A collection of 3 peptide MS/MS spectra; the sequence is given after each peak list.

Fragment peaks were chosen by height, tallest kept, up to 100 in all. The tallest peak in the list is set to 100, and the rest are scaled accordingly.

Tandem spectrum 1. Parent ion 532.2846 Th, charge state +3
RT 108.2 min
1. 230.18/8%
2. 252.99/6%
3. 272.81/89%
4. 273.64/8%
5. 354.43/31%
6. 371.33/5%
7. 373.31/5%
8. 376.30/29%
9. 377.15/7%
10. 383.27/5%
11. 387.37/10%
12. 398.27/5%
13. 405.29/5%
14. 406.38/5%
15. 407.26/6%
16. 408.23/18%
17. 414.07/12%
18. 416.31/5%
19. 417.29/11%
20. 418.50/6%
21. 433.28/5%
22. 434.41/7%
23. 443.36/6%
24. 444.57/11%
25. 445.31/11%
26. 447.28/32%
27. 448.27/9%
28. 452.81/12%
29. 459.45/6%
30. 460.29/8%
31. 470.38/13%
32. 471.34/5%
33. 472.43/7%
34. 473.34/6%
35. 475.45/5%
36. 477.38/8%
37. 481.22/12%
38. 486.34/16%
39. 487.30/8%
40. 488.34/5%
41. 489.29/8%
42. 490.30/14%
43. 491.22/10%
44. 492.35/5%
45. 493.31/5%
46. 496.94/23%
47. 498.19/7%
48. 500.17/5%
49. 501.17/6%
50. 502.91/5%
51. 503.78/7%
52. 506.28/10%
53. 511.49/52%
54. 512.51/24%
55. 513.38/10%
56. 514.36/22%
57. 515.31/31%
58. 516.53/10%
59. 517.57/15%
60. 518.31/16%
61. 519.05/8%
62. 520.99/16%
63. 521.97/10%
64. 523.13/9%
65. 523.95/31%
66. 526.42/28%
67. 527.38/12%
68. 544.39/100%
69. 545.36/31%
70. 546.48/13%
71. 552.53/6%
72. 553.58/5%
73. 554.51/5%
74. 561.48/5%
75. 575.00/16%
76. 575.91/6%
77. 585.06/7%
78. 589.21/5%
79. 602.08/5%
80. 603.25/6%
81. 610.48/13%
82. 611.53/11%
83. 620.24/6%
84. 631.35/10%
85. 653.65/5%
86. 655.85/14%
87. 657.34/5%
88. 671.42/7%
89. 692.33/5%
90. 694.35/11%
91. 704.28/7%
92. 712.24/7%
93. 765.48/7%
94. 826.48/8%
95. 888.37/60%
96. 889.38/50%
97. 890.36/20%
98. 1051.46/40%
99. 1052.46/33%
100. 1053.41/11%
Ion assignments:
376.30	y1
447.28	y2
544.39	y3
272.81	y3^2+
354.43	y4^2+
490.30	b2
387.37	b4^2+
888.37	b5
1051.46	b6
575.00	b7^2+
610.48	b8^2+
377.15	y1 iso1
448.27	y2 iso1
545.36	y3 iso1
1052.46	b6 iso1
Rank 1: [TMT6plex]-MEPWDYPAK[TMT6plex]
P(correct): 98%
Other contenders: none close
Intensity explained: 37%

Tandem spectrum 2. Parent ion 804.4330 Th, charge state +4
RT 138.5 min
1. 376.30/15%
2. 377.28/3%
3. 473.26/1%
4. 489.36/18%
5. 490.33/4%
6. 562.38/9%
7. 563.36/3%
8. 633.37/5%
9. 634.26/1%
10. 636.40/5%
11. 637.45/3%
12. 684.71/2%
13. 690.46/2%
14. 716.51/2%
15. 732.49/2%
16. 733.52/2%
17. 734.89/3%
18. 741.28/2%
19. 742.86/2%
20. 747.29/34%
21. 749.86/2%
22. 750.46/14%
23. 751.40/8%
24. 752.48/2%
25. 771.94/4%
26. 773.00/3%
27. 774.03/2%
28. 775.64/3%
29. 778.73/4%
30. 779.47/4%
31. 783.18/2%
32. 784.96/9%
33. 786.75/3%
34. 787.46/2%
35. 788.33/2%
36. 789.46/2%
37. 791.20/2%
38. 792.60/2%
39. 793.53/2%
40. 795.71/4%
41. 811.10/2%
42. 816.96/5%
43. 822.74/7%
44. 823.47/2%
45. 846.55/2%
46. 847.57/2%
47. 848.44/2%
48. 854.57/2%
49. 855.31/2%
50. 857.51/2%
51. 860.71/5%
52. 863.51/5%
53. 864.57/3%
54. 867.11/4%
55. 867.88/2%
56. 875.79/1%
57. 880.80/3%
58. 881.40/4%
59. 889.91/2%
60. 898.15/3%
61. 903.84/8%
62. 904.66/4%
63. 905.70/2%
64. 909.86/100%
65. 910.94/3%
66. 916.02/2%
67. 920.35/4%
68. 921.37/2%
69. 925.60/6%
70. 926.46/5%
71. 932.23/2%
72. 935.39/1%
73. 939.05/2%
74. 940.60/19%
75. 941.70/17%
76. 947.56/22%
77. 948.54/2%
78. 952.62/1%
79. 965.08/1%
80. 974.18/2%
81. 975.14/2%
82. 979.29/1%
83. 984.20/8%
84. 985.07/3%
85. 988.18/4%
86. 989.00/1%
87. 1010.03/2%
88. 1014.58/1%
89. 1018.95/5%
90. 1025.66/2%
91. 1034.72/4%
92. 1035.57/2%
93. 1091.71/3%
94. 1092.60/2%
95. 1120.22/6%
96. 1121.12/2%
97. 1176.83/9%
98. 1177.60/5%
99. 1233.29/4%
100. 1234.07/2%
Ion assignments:
376.30	y1
489.36	y2
636.40	y3
750.46	y4
863.51	y5
940.60	b16^2+
1091.71	b19^2+
1176.83	b21^2+
1233.29	b22^2+
377.28	y1 iso1
490.33	y2 iso1
637.45	y3 iso1
751.40	y4 iso1
864.57	y5 iso1
Rank 1: [TMT6plex]-IEPELDGSAQVTSHDASTNGLINFIK[TMT6plex]
P(correct): 99%
Other contenders: none close
Intensity explained: 22%

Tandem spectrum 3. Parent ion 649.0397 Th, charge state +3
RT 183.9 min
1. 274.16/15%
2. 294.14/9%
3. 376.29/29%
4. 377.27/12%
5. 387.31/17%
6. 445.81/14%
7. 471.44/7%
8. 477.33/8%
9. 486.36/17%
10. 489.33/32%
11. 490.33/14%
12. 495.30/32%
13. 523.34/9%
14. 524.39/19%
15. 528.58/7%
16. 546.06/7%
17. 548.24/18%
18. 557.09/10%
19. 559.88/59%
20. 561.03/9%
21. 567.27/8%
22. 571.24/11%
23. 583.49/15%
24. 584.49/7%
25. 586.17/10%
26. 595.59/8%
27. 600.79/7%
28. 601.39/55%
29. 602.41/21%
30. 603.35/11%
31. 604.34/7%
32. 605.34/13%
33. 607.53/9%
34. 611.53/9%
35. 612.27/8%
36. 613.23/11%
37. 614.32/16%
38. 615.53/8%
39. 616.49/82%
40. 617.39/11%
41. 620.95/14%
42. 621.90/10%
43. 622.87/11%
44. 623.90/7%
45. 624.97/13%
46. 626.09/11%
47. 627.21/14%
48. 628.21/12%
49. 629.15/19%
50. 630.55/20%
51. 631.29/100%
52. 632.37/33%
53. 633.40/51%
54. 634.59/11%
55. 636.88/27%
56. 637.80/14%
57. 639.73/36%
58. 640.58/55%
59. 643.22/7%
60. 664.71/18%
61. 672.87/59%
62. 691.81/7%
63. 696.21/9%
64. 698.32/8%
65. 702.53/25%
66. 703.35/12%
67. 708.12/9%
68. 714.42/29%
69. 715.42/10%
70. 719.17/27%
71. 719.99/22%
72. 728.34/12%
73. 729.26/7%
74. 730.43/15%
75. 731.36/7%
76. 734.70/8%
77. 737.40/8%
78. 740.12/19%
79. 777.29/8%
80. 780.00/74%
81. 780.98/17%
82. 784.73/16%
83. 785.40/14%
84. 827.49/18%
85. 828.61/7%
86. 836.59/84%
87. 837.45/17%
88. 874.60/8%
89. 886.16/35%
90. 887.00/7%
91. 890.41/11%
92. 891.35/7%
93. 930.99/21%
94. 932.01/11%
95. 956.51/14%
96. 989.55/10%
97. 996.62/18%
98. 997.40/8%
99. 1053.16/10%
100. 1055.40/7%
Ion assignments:
274.16	y2
387.31	y3
486.36	y4
601.39	y5
714.42	y6
827.49	y7
956.51	y8
528.58	y9^2+
477.33	b2
605.34	b3
777.29	b5
890.41	b6
989.55	b7
495.30	b7^2+
559.88	b8^2+
616.49	b9^2+
672.87	b10^2+
730.43	b11^2+
780.00	b12^2+
836.59	b13^2+
886.16	b14^2+
643.22	p-H2O^3+
602.41	y5 iso1
715.42	y6 iso1
828.61	y7 iso1
891.35	b6 iso1
Rank 1: [TMT6plex]-SC[Carbamidomethyl]QTALVEILDVIVR
P(correct): 90%
Other contenders: none close
Intensity explained: 38%

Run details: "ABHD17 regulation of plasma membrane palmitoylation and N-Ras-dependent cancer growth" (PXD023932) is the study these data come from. Sample source (organism): Homo sapiens. OCI-AML3 cells treated with inhibitors and metabolically labelled with 17-octadecynoic acid (17-ODYA); click-chemistry enrichment of palmitoylated proteins, digestion, likely isobaric multiplexing; Orbitrap Fusion/Fusion Lumos LC-MS/MS. Enzyme used for proteolysis: trypsin. Fragmentation: CID. MS2 resolution: low (0.5 m/z tolerance).